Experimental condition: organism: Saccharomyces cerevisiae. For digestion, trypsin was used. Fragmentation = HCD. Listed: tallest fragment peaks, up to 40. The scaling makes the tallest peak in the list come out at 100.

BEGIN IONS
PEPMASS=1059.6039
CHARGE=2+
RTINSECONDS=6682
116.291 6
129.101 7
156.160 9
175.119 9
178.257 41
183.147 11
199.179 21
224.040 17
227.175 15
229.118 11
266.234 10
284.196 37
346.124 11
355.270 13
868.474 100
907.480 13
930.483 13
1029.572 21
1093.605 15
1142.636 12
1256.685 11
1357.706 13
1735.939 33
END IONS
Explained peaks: 1093.61 y9 | 1357.71 y11 +TY | 1735.94 y15 | 868.47 y15++ | 227.18 b2 +IL | 284.20 b3 +G | 129.10 y1-H2O | 199.18 a2
Putative peptide: ILGVPPLATYSSLVLWNFK (probable, 90%)
Mods: none
Elemental formula: C104H160N22O25
Share of listed intensity explained: 54%
Bonds covered: 5 of 18
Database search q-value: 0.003
Cleavage: one end was not made by the enzyme